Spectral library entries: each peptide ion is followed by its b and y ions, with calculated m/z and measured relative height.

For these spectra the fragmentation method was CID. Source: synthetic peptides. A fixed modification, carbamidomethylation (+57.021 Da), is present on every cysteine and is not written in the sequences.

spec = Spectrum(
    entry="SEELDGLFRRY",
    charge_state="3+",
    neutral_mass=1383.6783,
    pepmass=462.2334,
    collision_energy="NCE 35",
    msms={217.082: (32, "b2"), 346.124: (6, "b3"), 406.232: (30, "y6++"), 520.288: (59, "y8++"), 584.809: (100, "y9++"), 641.352: (5, "y4"), 649.330: (11, "y10++")}
)

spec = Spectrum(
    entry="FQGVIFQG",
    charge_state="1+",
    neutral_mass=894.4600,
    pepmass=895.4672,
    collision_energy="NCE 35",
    msms={276.134: (5, "b2"), 333.156: (4, "b3"), 351.166: (6, "y3"), 432.224: (14, "b4"), 464.250: (14, "y4"), 545.308: (56, "b5"), 563.319: (2, "y5"), 620.340: (18, "y6"), 692.377: (62, "b6"), 748.399: (6, "y7"), 820.435: (100, "b7")}
)

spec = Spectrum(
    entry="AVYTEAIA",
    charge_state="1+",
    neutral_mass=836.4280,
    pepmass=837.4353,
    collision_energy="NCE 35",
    msms={504.266: (1, "y5"), 564.266: (4, "b5"), 635.304: (35, "b6"), 667.330: (2, "y6"), 748.388: (100, "b7")}
)

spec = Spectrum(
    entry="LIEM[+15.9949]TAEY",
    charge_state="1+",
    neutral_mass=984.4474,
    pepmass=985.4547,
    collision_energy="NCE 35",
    msms={356.218: (2, "b3"), 483.209: (3, "y4"), 503.253: (11, "b4"), 604.301: (12, "b5"), 630.244: (13, "y5"), 675.338: (47, "b6"), 759.287: (22, "y6"), 804.381: (100, "b7")}
)

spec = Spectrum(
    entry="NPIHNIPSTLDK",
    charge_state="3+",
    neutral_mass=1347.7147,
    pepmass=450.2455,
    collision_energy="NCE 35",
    msms={212.103: (1, "b2"), 288.648: (4, "b5++"), 330.682: (100, "y6++"), 345.190: (27, "b6++"), 375.224: (2, "y3"), 393.716: (5, "b7++"), 444.245: (4, "y8++"), 476.271: (2, "y4"), 512.775: (2, "y9++"), 563.304: (5, "y5"), 569.317: (8, "y10++"), 576.289: (7, "b5"), 601.812: (2, "b11++"), 617.843: (15, "y11++"), 660.356: (64, "y6"), 689.373: (15, "b6")}
)

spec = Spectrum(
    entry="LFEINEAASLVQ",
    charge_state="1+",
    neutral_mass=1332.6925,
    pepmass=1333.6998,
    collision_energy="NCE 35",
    msms={588.335: (2, "y6"), 717.378: (1, "y7"), 746.372: (3, "b6"), 817.409: (5, "b7"), 831.421: (4, "y8"), 888.446: (12, "b8"), 944.505: (3, "y9"), 975.478: (16, "b9"), 1073.547: (3, "y10"), 1088.562: (46, "b10"), 1187.631: (100, "b11")}
)

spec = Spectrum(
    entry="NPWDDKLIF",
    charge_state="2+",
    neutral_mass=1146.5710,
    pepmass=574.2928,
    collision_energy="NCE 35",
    msms={166.086: (15, "y1"), 212.103: (5, "b2"), 279.170: (15, "y2"), 392.254: (5, "y3"), 398.182: (11, "b3"), 435.211: (16, "b7++"), 468.745: (34, "y7++"), 491.753: (100, "b8++"), 513.209: (8, "b4"), 517.271: (84, "y8++"), 520.349: (4, "y4"), 628.236: (4, "b5"), 635.376: (11, "y5"), 750.403: (26, "y6"), 756.331: (10, "b6"), 869.415: (71, "b7"), 936.483: (18, "y7"), 982.499: (83, "b8")}
)